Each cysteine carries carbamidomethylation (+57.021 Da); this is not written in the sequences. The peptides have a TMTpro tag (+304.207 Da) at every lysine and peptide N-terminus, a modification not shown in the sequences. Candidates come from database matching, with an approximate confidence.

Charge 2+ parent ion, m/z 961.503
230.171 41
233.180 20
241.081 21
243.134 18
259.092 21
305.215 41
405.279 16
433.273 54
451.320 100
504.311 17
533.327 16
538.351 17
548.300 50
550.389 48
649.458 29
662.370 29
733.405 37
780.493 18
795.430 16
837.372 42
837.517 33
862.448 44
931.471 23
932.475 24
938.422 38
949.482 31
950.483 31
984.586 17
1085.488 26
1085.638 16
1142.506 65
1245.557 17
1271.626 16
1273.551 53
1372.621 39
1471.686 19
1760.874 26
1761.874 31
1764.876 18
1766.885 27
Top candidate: QDCETFGMVVK
Estimated confidence: 99%
Mods: only the fixed ones | Elemental formula: C71[13C]14H138N16[15N]4O25S2 | Matched intensity: 58% | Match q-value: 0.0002 | Protein match: Periphilin-1 (PPHLN1, Q8NEY8) | Residues: 307-317 | Organism: Homo sapiens
Explained peaks:
230.171 41 n/a
233.180 20 n/a
241.081 21 n/a
243.134 18 n/a
259.092 21 n/a
305.215 41 intact tag
405.279 16 a1
433.273 54 b1
451.320 100 y1
504.311 17 n/a
533.327 16 n/a
538.351 17 n/a
548.300 50 b2
550.389 48 y2
649.458 29 y3
662.370 29 n/a
733.405 37 n/a
780.493 18 y4
795.430 16 n/a
837.372 42 b4
837.517 33 y5
862.448 44 n/a
931.471 23 n/a
932.475 24 n/a
938.422 38 b5
949.482 31 n/a
950.483 31 n/a
984.586 17 y6
1085.488 26 b6
1085.638 16 y7
1142.506 65 b7
1245.557 17 a8
1271.626 16 n/a
1273.551 53 b8
1372.621 39 b9
1471.686 19 b10
1760.874 26 n/a
1761.874 31 n/a
1764.876 18 n/a
1766.885 27 n/a

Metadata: Sample from Homo sapiens. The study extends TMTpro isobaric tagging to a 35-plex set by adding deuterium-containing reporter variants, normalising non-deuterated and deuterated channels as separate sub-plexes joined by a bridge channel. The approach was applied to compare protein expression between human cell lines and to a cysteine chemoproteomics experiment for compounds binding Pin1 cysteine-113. Sample conditions: material: cells. The sample was digested using trypsin. Fragmentation by HCD.